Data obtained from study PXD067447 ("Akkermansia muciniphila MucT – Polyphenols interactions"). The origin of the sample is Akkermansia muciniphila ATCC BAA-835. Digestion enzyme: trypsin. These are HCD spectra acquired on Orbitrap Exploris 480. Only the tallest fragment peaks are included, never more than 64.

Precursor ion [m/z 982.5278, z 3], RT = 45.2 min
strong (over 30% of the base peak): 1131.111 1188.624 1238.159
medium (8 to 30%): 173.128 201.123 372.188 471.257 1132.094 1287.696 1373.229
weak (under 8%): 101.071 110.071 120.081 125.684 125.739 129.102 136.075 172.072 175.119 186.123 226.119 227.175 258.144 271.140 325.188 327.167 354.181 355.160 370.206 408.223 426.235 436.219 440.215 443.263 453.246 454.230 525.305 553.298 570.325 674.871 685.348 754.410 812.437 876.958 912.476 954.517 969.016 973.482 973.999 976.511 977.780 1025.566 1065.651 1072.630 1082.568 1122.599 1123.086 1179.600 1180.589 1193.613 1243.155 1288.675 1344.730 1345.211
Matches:
- SIGNVVDPNLLAEQFGPEPVRYYLVR (confidence 99%)
PTMs: none
Calculated mass: 2944.5447 Da
Protein: Methionine--tRNA ligase (Amuc_2103, B2UPN4)
Location: 320-345
Species: Akkermansia muciniphila
Observed mass: 2944.562 Da
Matched peaks: Q immonium 101.071, F immonium 120.081, Y immonium 136.075, internal GN 172.072, a2 173.128, y1 175.119, b2 201.123, internal LL 227.175, b3 258.144, internal GNV 271.140, internal PNL 325.188, b4-H2O 354.181, b4-NH3 355.160, internal GNVV 370.206, b4 372.188, internal YYL 440.215, a5 443.263, b5-H2O 453.246, b5-NH3 454.230, b5 471.257, b6-NH3 553.298, b6 570.325, y11 2+ 674.871, b7 685.348, y13 2+ 812.437, y14 2+ 876.958, y15 2+ 912.476, y16 2+ 969.016, p-H2O 3+ 976.511, y17 2+ 1025.566, y18 2+ 1082.568, y19 2+ 1131.111, y20 2+ 1188.624, y21 2+ 1238.159, y22 2+ 1287.696, y23 2+ 1344.730, y24 2+ 1373.229